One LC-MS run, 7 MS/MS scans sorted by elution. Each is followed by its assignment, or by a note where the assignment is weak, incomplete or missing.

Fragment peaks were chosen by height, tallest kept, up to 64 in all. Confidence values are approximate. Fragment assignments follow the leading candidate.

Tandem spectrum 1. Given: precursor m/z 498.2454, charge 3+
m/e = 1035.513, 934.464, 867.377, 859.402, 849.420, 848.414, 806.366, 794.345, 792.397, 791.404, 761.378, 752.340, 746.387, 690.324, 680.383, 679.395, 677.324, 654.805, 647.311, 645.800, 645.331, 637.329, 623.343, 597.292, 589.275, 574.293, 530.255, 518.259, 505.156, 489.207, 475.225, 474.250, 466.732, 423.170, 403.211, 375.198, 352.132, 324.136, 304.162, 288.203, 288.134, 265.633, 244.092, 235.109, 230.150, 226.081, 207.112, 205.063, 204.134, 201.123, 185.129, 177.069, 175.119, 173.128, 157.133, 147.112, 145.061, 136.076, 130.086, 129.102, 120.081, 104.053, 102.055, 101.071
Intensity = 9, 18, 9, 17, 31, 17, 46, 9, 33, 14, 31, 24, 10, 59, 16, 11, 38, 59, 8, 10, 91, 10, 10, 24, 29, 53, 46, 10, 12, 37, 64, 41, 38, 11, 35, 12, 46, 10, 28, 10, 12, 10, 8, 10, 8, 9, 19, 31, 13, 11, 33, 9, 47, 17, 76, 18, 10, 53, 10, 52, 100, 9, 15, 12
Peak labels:
- 102.055: E immonium
- 120.081: F immonium
- 157.133: a2+
- 175.119: y1+
- 185.129: b2+
- 244.092: internal ADG
- 265.633: y4++
- 304.162: y2+
- 518.259: y8++
- 530.255: y4+
- 597.292: y10++
- 645.800: y11-H2O++
- 654.805: y11++
- 677.324: y5+
- 690.324: y12++
- 806.366: y6+
- 934.464: y7+
- 1035.513: y8+
Plausible peptides:
1) LADGTTKEFPEER	high
Precursor mass error: -4.1 ppm
Bond coverage: 10 of 12
Another precursor seems to contribute: M[Oxidation]GFAVGNER (2+), giving b2+ 205.063, b3+ 352.132, b4+ 423.170, y4+ 475.225, y5+ 574.293, y6+ 645.331, y7+ 792.397, y8+ 849.420

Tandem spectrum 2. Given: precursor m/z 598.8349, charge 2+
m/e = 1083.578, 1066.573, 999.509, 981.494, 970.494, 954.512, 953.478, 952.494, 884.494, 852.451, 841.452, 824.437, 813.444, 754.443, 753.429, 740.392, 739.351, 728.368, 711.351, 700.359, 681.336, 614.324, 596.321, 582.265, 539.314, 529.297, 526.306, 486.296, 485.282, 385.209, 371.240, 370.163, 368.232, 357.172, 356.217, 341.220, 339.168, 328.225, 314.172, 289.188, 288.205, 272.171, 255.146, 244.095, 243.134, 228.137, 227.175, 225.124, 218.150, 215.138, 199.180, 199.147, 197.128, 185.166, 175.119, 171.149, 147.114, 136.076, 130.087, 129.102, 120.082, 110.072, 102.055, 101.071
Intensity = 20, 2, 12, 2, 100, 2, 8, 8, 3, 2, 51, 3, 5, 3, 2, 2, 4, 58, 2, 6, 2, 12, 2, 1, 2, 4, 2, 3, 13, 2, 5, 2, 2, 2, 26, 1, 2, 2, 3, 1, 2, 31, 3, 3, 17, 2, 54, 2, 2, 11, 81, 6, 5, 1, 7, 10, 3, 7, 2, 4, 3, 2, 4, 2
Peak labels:
- 102.055: E immonium
- 175.119: y1+
- 197.128: internal VP
- 199.180: a2+
- 215.138: internal LE-CO
- 225.124: internal LE-H2O
- 227.175: b2+
- 243.134: internal LE
- 244.095: internal NE
- 255.146: y2-NH3+
- 272.171: y2+
- 328.225: a3+
- 356.217: b3+
- 371.240: y3+
- 485.282: y4+
- 614.324: y5+
- 728.368: y6+
- 841.452: y7+
- 970.494: y8+
- 1083.578: y9+
Plausible peptides:
1) ILEINENVPR	low
2) IIEINENVPR	low
The sequence fits with Ile and with Leu.

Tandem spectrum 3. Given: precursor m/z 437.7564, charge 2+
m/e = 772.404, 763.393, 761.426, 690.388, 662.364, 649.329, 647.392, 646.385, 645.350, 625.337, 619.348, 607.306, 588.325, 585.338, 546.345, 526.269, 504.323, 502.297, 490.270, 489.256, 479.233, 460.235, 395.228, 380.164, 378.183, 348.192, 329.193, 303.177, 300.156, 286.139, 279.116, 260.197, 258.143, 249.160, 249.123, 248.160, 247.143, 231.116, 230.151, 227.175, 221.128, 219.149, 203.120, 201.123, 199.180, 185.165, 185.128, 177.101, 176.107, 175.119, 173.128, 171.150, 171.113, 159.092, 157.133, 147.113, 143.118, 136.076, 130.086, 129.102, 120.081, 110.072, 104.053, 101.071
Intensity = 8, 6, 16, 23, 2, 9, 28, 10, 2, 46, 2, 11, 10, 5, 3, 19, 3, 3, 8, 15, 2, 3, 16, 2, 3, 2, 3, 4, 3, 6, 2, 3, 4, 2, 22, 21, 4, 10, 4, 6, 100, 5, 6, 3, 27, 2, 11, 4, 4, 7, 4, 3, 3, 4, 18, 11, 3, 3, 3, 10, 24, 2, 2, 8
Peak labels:
- 104.053: M immonium
- 129.102: y1-H2O+
- 130.086: y1-NH3+
- 147.113: y1+
- 157.133: a2+
- 185.128: b2+
- 260.197: y2+
- 504.323: y4+
- 619.348: y5+
- 690.388: y6+
- 761.426: y7+
Plausible peptides:
1) LAADLMLK	fairly high
Precursor mass error: -1.3 ppm
Bond coverage: 6 of 7
Another precursor seems to contribute: TFVMFTK (2+), giving y2+ 248.160, b2+ 249.123, b3+ 348.192, y3+ 395.228, b4+ 479.233, y4+ 526.269, y5+ 625.337, y6+ 772.404

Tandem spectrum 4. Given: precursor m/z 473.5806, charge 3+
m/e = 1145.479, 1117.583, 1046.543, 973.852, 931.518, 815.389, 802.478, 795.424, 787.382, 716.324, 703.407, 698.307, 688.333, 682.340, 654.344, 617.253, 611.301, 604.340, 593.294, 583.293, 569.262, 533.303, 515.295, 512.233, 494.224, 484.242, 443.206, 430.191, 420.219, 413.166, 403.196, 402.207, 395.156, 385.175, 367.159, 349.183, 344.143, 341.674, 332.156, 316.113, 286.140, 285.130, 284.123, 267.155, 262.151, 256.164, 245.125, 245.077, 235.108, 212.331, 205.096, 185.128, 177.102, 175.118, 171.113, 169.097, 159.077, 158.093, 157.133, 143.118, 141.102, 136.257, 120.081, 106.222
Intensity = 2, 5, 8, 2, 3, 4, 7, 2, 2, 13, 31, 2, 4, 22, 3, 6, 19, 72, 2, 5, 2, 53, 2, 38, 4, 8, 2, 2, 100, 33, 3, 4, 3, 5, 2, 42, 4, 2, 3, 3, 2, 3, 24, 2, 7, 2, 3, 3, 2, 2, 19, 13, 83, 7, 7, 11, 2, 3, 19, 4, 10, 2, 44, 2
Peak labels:
- 120.081: F immonium
- 141.102: internal PA-CO
- 143.118: internal VA-CO
- 157.133: internal AL-CO
- 158.093: y1-NH3+
- 159.077: internal AS
- 169.097: internal PA
- 171.113: internal VA
- 175.118: y1+
- 177.102: a2+
- 185.128: internal AL
- 205.096: b2+
- 245.077: internal DE
- 245.125: y2-NH3+
- 256.164: internal ALA
- 262.151: y2+
- 267.155: y5++
- 284.123: internal PAD
- 316.113: internal ADE
- 332.156: y3-NH3+
- 344.143: internal DEV
- 349.183: y3+
- 402.207: y4-H2O+
- 403.196: y4-NH3+
- 413.166: internal PADE
- 420.219: y4+
- 512.233: internal PADEV
- 515.295: y5-H2O+
- 533.303: y5+
- 604.340: y6+
- 611.301: internal PADEVV
- 617.253: b6+
- 688.333: a7+
- 698.307: b7-H2O+
- 703.407: y7+
- 716.324: b7+
- 802.478: y8+
- 815.389: b8+
- 931.518: y9+
- 1046.543: y10+
- 1117.583: y11+
Plausible peptides:
1) GFPADEVVALASSR	high
Precursor mass error: -0.1 ppm
Bond coverage: 12 of 13

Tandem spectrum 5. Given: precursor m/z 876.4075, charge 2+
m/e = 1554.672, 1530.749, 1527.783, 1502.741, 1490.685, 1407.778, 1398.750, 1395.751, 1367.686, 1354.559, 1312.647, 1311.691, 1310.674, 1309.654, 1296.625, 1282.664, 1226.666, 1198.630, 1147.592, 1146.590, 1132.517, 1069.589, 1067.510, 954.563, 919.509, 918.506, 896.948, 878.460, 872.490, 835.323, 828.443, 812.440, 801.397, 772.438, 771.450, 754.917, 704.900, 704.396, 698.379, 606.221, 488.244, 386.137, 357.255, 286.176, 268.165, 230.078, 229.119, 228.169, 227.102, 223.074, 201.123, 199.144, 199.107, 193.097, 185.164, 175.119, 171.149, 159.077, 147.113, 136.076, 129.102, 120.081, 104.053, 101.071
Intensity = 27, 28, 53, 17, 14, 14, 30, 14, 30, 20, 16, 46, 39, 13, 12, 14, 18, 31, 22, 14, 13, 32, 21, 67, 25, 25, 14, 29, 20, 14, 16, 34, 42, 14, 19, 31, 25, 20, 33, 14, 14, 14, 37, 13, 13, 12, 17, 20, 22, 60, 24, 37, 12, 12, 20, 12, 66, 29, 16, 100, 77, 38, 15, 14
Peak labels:
- 104.053: M immonium
- 120.081: F immonium
- 136.076: Y immonium
- 159.077: y2-CH4SO+
- 171.149: a2+
- 199.144: b2+
- 223.074: y2+
- 268.165: b3-H2O+
- 286.176: b3+
- 386.137: y3+
- 606.221: y5+
- 918.506: b8+
- 919.509: b8+ isotope
- 1146.590: b10+
- 1309.654: b11+
Plausible peptides:
1) VVSLTDRFPMYGYM[Oxidation]G	high
Precursor mass error: -3.1 ppm
Bond coverage: 7 of 14

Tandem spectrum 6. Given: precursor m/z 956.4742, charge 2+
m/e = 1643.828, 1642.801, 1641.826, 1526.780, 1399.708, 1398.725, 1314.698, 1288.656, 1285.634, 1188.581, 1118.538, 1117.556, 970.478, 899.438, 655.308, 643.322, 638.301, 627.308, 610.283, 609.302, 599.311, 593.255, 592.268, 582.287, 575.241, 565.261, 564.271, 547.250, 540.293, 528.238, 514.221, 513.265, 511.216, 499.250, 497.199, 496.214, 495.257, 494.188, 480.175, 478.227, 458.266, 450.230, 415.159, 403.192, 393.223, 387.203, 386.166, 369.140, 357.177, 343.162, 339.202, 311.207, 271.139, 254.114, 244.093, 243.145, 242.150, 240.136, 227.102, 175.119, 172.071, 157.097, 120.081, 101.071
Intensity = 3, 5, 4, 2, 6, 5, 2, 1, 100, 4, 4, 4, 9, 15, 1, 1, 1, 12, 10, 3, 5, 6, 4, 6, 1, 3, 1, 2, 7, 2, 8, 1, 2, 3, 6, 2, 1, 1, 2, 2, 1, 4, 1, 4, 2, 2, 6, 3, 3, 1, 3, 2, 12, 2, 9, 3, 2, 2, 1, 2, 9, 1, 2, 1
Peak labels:
- 101.071: Q immonium
- 120.081: F immonium
- 157.097: internal GV
- 172.071: b2+
- 175.119: y1+
- 242.150: internal QL
- 243.145: a3+
- 244.093: internal DQ
- 254.114: b3-NH3+
- 271.139: b3+
- 339.202: internal QLP
- 343.162: internal VDQ
- 357.177: internal DQL
- 369.140: b4-NH3+
- 386.166: b4+
- 387.203: internal PAFA
- 393.223: y3+
- 496.214: b5-H2O+
- 497.199: b5-NH3+
- 514.221: b5+
- 540.293: y4+
- 599.311: a6+
- 609.302: b6-H2O+
- 610.283: b6-NH3+
- 627.308: b6+
- 643.322: y11++
- 899.438: y7+
- 970.478: y8+
- 1117.556: y9+
- 1188.581: y10+
- 1285.634: y11+
- 1398.725: y12+
- 1526.780: y13+
Plausible peptides:
1) NGVDQLPAFAPFDFFAR	high
Precursor mass error: +1.2 ppm
Bond coverage: 12 of 16

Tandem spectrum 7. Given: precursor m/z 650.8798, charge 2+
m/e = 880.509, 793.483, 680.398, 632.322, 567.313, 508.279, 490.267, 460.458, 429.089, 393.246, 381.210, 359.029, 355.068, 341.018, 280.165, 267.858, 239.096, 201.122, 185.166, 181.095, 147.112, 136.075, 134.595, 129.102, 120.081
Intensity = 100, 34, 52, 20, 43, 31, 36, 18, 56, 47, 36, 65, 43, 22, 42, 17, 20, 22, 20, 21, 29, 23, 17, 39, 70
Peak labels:
- 129.102: y1-H2O+
- 136.075: Y immonium
- 147.112: y1+
- 181.095: a2+
- 201.122: y2-NH3+
- 280.165: a3+
- 381.210: y3+
- 490.267: b5-H2O+
- 508.279: b5+
- 567.313: y5+
- 680.398: y6+
- 793.483: y7+
- 880.509: y8+
Plausible peptides:
1) [Gln->pyro-Glu]-QPVLSLLSVYAK	high
Precursor mass error: +0.9 ppm
Bond coverage: 6 of 11

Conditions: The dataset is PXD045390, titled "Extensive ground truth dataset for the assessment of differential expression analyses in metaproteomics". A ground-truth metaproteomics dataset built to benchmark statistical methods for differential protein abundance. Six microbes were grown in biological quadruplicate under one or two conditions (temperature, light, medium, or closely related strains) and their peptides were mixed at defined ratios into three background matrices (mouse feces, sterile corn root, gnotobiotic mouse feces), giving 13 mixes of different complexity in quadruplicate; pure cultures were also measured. Enzymatic digestion was performed using trypsin. MS instrument: Orbitrap Exploris 480 | fragmentation: HCD.